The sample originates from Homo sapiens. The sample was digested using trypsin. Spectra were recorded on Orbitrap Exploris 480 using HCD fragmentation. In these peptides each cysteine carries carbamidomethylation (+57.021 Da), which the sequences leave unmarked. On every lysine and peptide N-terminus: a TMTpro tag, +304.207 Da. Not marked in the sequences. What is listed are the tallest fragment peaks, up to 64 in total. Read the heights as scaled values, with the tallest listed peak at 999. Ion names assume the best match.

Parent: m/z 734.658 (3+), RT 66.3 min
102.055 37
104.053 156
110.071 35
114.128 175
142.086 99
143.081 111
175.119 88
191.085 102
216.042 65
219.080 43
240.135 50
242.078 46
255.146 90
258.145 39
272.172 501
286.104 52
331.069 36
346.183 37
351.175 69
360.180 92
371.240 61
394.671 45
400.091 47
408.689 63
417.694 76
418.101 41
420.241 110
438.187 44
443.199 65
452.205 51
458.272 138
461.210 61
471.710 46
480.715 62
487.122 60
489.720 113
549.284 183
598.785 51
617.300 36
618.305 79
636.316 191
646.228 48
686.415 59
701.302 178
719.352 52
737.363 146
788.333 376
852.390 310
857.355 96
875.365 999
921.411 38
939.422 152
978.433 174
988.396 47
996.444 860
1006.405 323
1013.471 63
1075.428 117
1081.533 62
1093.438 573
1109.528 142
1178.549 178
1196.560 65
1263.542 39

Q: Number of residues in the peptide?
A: 17 residues.

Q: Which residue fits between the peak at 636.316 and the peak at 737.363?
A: Observed difference: 101.047. Matching residue: threonine (T). Residue mass: 101.048.

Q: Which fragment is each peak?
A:
* 175.119 = y1
* 272.172 = y2
* 371.240 = y3
* 458.272 = y4
* 701.302 = y5
* 788.333 = y6
* 394.671 = y6^2
* 875.365 = y7
* 438.187 = y7^2
* 1006.405 = y8
* 1093.438 = y9
* 1263.542 = y11
* 420.241 = b1
* 549.284 = b2
* 636.316 = b3
* 737.363 = b4
* 852.390 = b5
* 939.422 = b6
* 996.444 = b7
* 1109.528 = b8
* 1196.560 = b9
* 255.146 = y2-NH3
* 857.355 = y7-H2O
* 988.396 = y8-H2O
* 1075.428 = y9-H2O
* 618.305 = b3-H2O
* 719.352 = b4-H2O
* 921.411 = b6-H2O
* 978.433 = b7-H2O
* 1178.549 = b9-H2O
* 1081.533 = a8
* 191.085 = int. SM-CO
* 219.080 = int. SM
* 240.135 = int. SGL-H2O
* 258.145 = int. SGL
* 331.069 = int. SY(ph)
* 400.091 = int. SSY(ph)-H2O
* 418.101 = int. SSY(ph)
* 102.055 = E immonium
* 104.053 = M immonium
* 216.042 = Y(ph) immonium

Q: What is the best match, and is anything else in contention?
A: DESTDSGLSMSSY(ph)SVPR
Chance of being right: 99%
Competing matches: none

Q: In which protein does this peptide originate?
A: Transcriptional coactivator YAP1 (YAP1, P46937), residues 395 to 411.

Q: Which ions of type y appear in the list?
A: y1, y2, y3, y4, y5, y6, y7, y8, y9 and y11.

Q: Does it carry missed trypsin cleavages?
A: No site was missed.